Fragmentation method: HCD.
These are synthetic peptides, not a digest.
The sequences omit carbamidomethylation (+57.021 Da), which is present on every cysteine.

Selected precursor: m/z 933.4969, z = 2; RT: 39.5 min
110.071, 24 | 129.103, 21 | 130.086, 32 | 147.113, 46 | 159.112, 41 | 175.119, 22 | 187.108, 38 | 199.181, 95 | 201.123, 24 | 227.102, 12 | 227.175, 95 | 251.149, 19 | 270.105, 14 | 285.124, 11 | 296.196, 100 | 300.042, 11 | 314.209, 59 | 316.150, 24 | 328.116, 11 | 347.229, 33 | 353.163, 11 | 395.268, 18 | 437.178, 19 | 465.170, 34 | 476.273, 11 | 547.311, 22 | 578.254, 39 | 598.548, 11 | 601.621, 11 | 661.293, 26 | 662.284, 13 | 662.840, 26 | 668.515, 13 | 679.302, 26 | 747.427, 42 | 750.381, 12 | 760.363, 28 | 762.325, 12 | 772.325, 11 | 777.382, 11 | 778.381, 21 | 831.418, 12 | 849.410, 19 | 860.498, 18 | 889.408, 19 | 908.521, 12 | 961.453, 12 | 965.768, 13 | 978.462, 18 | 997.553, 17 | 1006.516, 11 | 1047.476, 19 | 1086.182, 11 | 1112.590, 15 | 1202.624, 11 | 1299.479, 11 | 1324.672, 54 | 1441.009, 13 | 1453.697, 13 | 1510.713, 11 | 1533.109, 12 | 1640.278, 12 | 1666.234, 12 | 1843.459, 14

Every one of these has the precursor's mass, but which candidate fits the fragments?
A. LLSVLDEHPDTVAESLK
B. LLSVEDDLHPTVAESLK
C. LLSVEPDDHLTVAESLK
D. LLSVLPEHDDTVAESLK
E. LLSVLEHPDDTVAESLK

C, sequence LLSVEPDDHLTVAESLK. Matched b and y ions stand at 8 for A, 10 for B, 13 for C, 8 for D and 8 for E.

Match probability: 0.99
Explained peaks:
ion	m/z
imm. H	110.071
y1-H2O	129.103
y1-NH3	130.086
y1	147.113
int SV-CO	159.112
int SV	187.108
a2	199.181
int LS	201.123
int EP	227.102
b2	227.175
int HL	251.149
b3-H2O	296.196
b3	314.209
int SVE	316.150
int PDD	328.116
y3	347.229
b4-H2O	395.268
int PDDH	465.170
y4	476.273
y5	547.311
int PDDHL	578.254
y12++	662.840
int PDDHLT	679.302
y7	747.427
y8	860.498
y9	997.553
y10	1112.590
b11-H2O	1202.624
y12	1324.672
y13	1453.697